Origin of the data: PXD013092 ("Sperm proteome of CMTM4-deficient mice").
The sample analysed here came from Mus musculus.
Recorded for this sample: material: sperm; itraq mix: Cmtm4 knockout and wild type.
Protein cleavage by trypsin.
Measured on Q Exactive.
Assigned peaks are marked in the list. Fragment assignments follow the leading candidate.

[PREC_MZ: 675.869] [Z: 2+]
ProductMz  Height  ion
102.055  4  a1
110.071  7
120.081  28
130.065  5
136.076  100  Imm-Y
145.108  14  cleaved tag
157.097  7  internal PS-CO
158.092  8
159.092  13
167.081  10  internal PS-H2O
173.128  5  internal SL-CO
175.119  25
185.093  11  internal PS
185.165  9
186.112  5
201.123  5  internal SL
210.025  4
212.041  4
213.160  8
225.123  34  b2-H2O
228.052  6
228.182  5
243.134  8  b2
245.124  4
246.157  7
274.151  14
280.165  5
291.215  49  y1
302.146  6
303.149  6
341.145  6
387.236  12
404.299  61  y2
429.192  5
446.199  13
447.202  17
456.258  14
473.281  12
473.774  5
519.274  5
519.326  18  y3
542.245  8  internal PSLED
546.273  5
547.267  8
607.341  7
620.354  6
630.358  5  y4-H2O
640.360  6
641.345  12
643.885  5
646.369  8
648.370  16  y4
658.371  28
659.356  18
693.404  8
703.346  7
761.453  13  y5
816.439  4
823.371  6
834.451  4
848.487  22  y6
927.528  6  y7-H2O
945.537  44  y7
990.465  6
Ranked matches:
  [Acetyl]-SLYPSLEDLK[iTRAQ4plex]	99%
PTMs: acetylation on the N-terminus and an iTRAQ 4-plex tag on K10; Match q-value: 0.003; Protein: Syntenin-1 (Sdcbp, O08992); Protein positions: 2-11; Protein's organism: Mus musculus; Residues the ladder does not order: S1-L2